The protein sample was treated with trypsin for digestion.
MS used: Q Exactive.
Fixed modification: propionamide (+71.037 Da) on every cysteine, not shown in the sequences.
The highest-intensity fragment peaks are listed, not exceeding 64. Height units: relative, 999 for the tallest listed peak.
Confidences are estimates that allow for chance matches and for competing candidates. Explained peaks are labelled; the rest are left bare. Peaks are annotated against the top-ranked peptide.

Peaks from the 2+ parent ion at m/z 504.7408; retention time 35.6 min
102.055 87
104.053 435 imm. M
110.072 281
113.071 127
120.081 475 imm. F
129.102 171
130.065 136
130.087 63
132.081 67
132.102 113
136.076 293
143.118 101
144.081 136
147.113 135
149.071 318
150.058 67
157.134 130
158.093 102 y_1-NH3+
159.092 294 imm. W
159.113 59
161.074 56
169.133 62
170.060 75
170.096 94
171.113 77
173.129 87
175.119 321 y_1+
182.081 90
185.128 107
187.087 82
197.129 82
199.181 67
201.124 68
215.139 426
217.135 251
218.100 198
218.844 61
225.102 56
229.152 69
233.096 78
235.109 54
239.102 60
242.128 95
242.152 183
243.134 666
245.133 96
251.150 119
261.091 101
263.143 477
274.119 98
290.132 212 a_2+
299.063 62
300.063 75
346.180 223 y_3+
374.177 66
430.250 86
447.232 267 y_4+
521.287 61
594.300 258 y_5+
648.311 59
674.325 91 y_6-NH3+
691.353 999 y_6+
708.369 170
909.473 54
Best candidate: WMPFTGNR
Confidence in the match: 0.99
Modifications: none; Calculated mass: 1007.4647 Da; Explained intensity: 35%; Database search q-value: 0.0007; Measured neutral mass: 1007.467 Da